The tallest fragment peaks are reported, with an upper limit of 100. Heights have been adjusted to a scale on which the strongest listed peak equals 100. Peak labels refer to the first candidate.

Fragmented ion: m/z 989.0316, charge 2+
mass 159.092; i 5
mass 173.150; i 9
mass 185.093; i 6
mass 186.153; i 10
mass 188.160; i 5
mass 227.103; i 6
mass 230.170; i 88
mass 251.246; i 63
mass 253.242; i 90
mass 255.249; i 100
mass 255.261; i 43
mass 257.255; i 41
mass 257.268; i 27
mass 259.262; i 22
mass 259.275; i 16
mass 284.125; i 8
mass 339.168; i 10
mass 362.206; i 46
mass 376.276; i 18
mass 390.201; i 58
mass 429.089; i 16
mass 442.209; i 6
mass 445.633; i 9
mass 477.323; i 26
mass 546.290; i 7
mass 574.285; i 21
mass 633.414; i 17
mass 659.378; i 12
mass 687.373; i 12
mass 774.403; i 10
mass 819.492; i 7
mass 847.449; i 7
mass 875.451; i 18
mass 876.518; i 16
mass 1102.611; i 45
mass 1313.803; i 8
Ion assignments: 376.276 [y1], 477.323 [y2], 633.414 [y4], 819.492 [y5], 876.518 [y6], 1102.611 [y8], 390.201 [b1], 574.285 [b3], 687.373 [b4], 774.403 [b5], 875.451 [b6], 362.206 [a1], 546.290 [a3], 659.378 [a4], 284.125 [internal PEG], 159.092 [W immonium], 230.170 [cleaved tag]
Interpretation: (tmt)-C(cam)PSLSTPEGWGVTK(tmt)
Estimated probability: 99%
Formula: C82[13C]8H143N19[15N]2O26S; Precursor error: +2.2 ppm; Bonds covered: 10 of 13; Termini: one end was not made by the enzyme

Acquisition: Origin (species): Cyprinodon variegatus. Conditions of this sample: run type: fraction series; material: liver; sex: male; TMT mix: 5 ethinyl estradiol 100 ng/L pools and 5 solvent control (DMSO) pools; time: 7 days exposure. For digestion, trypsin was used. Acquired on LTQ Orbitrap Elite.